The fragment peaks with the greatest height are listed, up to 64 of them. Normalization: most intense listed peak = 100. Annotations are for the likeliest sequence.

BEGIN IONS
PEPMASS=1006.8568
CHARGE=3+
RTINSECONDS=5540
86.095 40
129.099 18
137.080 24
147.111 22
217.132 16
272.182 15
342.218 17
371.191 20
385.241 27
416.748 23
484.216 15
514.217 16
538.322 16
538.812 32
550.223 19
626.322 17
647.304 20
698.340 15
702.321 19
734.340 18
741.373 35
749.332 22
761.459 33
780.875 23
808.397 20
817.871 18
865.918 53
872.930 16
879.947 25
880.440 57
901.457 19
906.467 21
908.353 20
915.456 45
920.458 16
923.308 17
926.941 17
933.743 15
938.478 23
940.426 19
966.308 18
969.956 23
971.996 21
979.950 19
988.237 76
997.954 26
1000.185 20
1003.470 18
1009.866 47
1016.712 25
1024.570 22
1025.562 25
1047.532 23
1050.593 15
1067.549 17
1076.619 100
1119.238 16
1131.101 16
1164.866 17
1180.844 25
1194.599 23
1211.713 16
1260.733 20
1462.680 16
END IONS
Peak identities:
immonium L/I: 86.095
y_1: 147.111
internal LEQ: 371.191
y_8++: 416.748
internal PSDVD: 514.217
y_10++: 538.812
b_4: 550.223
b_6: 749.332
y_7: 761.459
b_14++: 780.875
b_16++: 879.947
b_17-H2O++: 906.467
b_17++: 915.456
b_18++: 971.996
b_9: 1047.532
y_20++: 1050.593
y_10: 1076.619
y_12: 1260.733
Leading candidate: FC(+57.02)LEQAGIKPSDVDVVAIPFAPISLFGK
Certainty: probable, 90%
Next best: none
Mods: carbamidomethylation on C2
Chemical formula: C141H220N32O39S
Monoisotopic mass: 3017.5936 Da
Error: -14.9 ppm
Cleavages seen: 11 of 27
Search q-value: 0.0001
Measured neutral mass: 3017.549 Da

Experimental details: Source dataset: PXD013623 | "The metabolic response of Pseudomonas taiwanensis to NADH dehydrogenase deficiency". Taxonomy: Pseudomonas taiwanensis. The sample: strain: VLB120; material: cells. The digestion used trypsin. MS/MS acquired on 6550 iFunnel Q-TOF LC/MS.